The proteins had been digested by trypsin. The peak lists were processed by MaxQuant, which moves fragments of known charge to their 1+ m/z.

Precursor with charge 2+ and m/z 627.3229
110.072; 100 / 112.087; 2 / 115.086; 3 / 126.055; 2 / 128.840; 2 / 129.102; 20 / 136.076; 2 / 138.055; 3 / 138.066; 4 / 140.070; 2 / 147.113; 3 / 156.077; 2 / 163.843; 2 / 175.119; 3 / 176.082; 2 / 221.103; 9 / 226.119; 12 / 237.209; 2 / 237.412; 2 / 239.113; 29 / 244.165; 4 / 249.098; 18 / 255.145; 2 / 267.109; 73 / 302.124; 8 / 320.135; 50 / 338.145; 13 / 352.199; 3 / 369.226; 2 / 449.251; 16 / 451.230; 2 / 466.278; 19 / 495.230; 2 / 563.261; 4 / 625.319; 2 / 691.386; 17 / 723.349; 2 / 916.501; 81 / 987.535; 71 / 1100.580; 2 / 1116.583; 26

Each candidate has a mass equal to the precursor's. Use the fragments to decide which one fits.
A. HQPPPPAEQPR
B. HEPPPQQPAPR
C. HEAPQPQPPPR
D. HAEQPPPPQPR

Option C: HEAPQPQPPPR. Tally of matched b and y ions: 2 for A, 4 for B, 10 for C and 6 for D.

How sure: firm
Assigned peaks: 110.072 (immonium H), 112.087 (immonium R-NH3), 175.119 (y1), 226.119 (PQ internal), 239.113 (a2), 249.098 (b2-H2O), 255.145 (y2-NH3), 267.109 (b2), 320.135 (b3-H2O), 338.145 (b3), 352.199 (y3-NH3), 369.226 (y3), 449.251 (y4-NH3), 451.230 (PQPQ internal), 466.278 (y4), 563.261 (b5), 691.386 (y6), 916.501 (y8), 987.535 (y9), 1116.583 (y10)